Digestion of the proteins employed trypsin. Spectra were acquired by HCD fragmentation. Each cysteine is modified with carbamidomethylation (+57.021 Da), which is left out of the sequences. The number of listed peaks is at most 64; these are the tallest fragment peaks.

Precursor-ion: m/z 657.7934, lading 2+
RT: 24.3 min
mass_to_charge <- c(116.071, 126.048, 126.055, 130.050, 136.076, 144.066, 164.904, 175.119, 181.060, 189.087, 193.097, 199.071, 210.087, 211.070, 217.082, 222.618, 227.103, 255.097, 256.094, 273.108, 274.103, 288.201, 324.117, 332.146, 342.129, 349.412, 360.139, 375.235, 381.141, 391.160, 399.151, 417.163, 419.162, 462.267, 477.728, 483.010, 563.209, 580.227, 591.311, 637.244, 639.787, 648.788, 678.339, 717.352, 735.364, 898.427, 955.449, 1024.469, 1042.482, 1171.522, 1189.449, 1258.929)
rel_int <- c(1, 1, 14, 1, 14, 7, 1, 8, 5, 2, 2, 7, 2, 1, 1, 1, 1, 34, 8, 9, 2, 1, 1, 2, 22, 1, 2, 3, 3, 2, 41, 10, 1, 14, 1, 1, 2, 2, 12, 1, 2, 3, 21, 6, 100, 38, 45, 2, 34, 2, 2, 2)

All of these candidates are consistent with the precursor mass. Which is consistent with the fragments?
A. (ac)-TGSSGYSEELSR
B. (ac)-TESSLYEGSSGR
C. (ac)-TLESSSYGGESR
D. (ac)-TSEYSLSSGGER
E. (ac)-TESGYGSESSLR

E. How many b and y ions does each candidate match? 4 for A, 7 for B, 3 for C, 5 for D and 17 for E.

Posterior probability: 99%
Peak labels: 175.119 (y1) | 288.201 (y2) | 375.235 (y3) | 462.267 (y4) | 591.311 (y5) | 678.339 (y6) | 735.364 (y7) | 898.427 (y8) | 955.449 (y9) | 1042.482 (y10) | 1171.522 (y11) | 144.066 (b1) | 273.108 (b2) | 360.139 (b3) | 417.163 (b4) | 580.227 (b5) | 637.244 (b6) | 717.352 (y7-H2O) | 1024.469 (y10-H2O) | 255.097 (b2-H2O) | 342.129 (b3-H2O) | 399.151 (b4-H2O) | 116.071 (a1) | 332.146 (a3) | 648.788 (parent-H2O 2+) | 189.087 (internal ES-CO) | 199.071 (internal ES-H2O) | 217.082 (internal ES) | 256.094 (internal ESG-H2O) | 274.103 (internal ESG) | 136.076 (imm(Y))